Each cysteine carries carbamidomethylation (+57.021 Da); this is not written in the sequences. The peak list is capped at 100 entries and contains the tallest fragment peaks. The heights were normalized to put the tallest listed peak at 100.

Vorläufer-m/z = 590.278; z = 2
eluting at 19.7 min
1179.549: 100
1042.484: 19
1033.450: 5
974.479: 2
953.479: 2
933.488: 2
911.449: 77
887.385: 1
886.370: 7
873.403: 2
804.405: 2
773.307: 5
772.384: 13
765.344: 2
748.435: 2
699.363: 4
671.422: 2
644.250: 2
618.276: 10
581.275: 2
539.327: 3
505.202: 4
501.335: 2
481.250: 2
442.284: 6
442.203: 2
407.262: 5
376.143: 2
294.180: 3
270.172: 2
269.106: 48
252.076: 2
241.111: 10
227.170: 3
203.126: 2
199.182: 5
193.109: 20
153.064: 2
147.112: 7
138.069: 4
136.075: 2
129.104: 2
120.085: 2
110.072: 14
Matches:
* HMPDYELFK (99%)
Molecular formula: C55H78N12O15S; Bonds covered: 7 of 8; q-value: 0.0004
Ion assignments:
* 1179.55 = precursor
* 911.45 = y7
* 269.11 = b2
* 1042.48 = y8
* 110.07 = imm(H)
* 241.11 = a2
* 618.28 = int(PDYEL)
* 147.11 = y1
* 886.37 = b7
* 773.31 = b6
* 407.26 = y3
* 1033.45 = b8
* 699.36 = y5
* 294.18 = y2
* 136.08 = imm(Y)
* 581.28 = precursor-18^2+
* 644.25 = b5
* 765.34 = int(PDYELF)

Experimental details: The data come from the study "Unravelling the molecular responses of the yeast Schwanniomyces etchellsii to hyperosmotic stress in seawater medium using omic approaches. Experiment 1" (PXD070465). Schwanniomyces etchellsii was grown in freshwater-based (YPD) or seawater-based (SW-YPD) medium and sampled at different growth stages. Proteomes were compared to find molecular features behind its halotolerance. Sample details: organism: Schwanniomyces etchellsii; strain: CECT 11406; material: yeast cells. For digestion, trypsin was used. Which instrument? TripleTOF 6600+.